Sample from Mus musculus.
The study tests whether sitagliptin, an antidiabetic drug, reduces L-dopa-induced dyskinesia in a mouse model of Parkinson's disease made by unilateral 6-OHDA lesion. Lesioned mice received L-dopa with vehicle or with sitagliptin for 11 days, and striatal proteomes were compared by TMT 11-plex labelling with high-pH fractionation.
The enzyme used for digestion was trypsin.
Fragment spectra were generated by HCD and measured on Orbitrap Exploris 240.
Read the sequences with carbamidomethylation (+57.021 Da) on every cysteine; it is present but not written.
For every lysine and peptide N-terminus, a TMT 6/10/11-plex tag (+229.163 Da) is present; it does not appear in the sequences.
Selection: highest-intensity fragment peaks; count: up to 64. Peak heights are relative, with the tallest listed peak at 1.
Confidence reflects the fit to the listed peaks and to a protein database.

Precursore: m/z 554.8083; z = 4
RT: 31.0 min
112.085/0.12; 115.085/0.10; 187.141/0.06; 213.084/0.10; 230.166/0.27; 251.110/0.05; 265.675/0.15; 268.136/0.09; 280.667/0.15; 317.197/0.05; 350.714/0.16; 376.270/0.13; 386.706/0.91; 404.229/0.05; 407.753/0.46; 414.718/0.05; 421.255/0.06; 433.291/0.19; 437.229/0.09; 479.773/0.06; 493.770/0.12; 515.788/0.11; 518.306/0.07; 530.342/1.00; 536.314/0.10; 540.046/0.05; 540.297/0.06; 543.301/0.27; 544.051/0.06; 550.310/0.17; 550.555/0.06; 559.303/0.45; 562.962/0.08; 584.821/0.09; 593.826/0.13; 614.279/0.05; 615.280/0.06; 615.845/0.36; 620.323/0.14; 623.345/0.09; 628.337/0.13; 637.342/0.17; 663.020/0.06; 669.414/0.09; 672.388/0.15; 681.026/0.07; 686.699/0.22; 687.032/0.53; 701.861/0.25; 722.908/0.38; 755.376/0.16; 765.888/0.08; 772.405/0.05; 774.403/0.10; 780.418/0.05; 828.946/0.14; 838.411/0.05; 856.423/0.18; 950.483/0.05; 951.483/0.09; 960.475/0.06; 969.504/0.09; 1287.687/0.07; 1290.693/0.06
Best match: SSRPDTLLSSEQRPGK
Conf.: confident, 99%
Modifications: only the fixed ones | Chemical formula: C88[13C]8H164N26[15N]2O31 | Monoisotopic mass: 2215.2326 Da | Precursor mass error: -12.9 ppm | Share of listed intensity explained: 74% | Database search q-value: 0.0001 | Protein's organism: Mus musculus | Residues whose order the peaks leave open: none
Fragment matches: 376.270 y1, 433.291 y2, 530.342 y3, 265.675 y3^2+, 407.753 y5^2+, 515.788 y7^2+, 559.303 y8^2+, 615.845 y9^2+, 672.388 y10^2+, 722.908 y11^2+, 780.418 y12^2+, 828.946 y13^2+, 317.197 b1, 404.229 b2, 280.667 b3^2+, 772.405 b5, 386.706 b5^2+, 437.229 b6^2+, 493.770 b7^2+, 550.310 b8^2+, 593.826 b9^2+, 637.342 b10^2+, 701.861 b11^2+, 765.888 b12^2+, 562.962 b13^3+, 669.414 y4-NH3, 543.301 b3-NH3, 755.376 b5-NH3, 856.423 b6-NH3, 969.504 b7-NH3, 584.821 b9-H2O^2+, 628.337 b10-H2O^2+, 550.555 precursor-NH3^4+, 213.084 int PD, 540.297 int PDTLL, 112.085 imm(R-NH3), 230.166 cleaved tag